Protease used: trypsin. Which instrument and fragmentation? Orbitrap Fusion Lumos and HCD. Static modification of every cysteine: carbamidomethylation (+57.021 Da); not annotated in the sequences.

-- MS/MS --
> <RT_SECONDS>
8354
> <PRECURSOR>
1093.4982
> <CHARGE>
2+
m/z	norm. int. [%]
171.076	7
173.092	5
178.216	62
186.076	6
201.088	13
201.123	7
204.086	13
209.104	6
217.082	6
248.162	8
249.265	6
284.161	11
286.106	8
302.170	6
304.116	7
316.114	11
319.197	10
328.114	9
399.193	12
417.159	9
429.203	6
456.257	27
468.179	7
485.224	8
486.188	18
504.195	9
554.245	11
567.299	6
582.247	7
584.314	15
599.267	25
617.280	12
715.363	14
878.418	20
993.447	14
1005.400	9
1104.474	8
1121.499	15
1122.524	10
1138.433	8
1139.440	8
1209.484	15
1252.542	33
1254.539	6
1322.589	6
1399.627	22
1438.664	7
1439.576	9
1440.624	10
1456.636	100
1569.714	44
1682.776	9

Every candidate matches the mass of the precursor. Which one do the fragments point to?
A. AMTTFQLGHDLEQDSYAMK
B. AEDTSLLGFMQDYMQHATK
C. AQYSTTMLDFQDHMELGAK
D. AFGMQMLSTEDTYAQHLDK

Candidate B.

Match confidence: 0.99
Peak labels:
y2 248.162
y3 319.197
y4 456.257
y5 584.314
y6 715.363
y7 878.418
y8 993.447
y9 1121.499
y10 1252.542
y11 1399.627
y12 1456.636
y13 1569.714
y14 1682.776
b2 201.088
b3 316.114
b4 417.159
b5 504.195
b6 617.280
y3-NH3 302.170
y5-NH3 567.299
y9-NH3 1104.474
b5-H2O 486.188
b6-H2O 599.267
a2 173.092
internal SL 201.123
internal HA 209.104
internal DT 217.082
internal DTS-H2O 286.106
internal DTS 304.116